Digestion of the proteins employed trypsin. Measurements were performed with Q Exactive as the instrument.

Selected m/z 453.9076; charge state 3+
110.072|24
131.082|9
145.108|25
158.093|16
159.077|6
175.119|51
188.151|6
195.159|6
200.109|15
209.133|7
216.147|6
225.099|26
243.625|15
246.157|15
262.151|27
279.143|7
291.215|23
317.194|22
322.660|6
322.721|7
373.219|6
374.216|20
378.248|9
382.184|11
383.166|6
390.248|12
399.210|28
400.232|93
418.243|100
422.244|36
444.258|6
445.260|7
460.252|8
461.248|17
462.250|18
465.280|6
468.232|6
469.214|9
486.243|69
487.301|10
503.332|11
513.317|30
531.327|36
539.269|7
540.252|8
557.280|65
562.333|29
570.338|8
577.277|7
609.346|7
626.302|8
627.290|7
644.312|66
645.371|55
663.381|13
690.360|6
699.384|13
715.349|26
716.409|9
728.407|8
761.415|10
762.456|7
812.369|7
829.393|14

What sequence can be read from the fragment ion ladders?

From precursor m/z 453.9076 and charge 3+, the neutral mass comes to 1358.701 Da.

y series, C-terminal residue first, counted from water plus a proton (19.018):
y1 175.119: +156.101 = R
y2 262.151: +87.032 = S
y3 399.210: +137.059 = H
y4 486.243: +87.033 = S
y5 557.280: +71.037 = A
y6 644.312: +87.032 = S
y7 715.349: +71.037 = A
y8 829.393: +114.044 = N
Interval from the last y ion to the full peptide (MH+): 530.32 = residues not identified by this step

Stepping through the b ions from the N-terminus, beginning from a proton (1.007):
b1 246.157: +245.150 = T with the terminal +144.10
b2 317.194: +71.037 = A
b3 418.243: +101.049 = T
b4 531.327: +113.084 = L/I
b5 645.371: +114.044 = N
b6 716.409: +71.038 = A

We match the spectrum to [+144.1021]-TATINASASHSR, calculated mass 1358.702 Da. Telling L from I takes more than these masses.

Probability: 99%
Assigned peaks: 110.072 Imm-H, 131.082 internal-AS-CO, 145.108 intact tag, 158.093 y1-NH3, 159.077 internal-AS, 175.119 y1, 200.109 y3^2, 225.099 internal-SH, 243.625 y4^2, 246.157 b1, 262.151 y2, 279.143 y5^2, 317.194 b2, 322.660 y6^2, 382.184 y3-NH3, 383.166 internal-SASH, 390.248 a3, 399.210 y3, 400.232 b3-H2O, 418.243 b3, 468.232 y4-H2O, 469.214 y4-NH3, 486.243 y4, 503.332 a4, 513.317 b4-H2O, 531.327 b4, 539.269 y5-H2O, 540.252 y5-NH3, 557.280 y5, 626.302 y6-H2O, 627.290 y6-NH3, 644.312 y6, 645.371 b5, 699.384 b6-NH3, 715.349 y7, 716.409 b6, 812.369 y8-NH3, 829.393 y8